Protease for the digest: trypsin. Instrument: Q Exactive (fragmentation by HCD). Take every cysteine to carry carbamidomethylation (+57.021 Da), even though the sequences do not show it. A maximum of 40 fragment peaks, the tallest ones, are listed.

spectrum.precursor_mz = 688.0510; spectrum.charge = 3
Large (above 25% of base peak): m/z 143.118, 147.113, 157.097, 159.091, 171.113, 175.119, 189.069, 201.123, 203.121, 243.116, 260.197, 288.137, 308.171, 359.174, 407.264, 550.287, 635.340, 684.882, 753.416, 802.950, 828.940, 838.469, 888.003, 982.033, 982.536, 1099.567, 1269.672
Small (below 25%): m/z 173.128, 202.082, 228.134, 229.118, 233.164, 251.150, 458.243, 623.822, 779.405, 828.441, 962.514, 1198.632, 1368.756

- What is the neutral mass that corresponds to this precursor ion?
  Evaluating 3 × (m/z − 1.00728) gives 2061.131 Da.

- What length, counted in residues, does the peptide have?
  It contains 18 residues.

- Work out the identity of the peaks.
  143.118 is internal VA-CO, 147.113 is y1, 157.097 is b2, 171.113 is internal VA, 189.069 is internal GM, 251.150 is internal HL, 260.197 is y2, 288.137 is b3, 308.171 is internal AVH, 359.174 is internal GMVA, 407.264 is y3, 458.243 is b5, 684.882 is y11++, 753.416 is y12++, 802.950 is y13++, 828.441 is b15++, 828.940 is b15++ M+1, 838.469 is y14++, 888.003 is y15++, 982.033 is y17++, 982.536 is y17++ M+1, 1368.756 is y11

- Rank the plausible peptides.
  VGMVAVHLFRPFSVDFLK
Est. probability: 99%

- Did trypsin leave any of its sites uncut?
  No missed sites.

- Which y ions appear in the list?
  y1, y2, y3, y11, y12, y13, y14, y15 and y17.

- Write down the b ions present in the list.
  b2, b3, b5 and b15.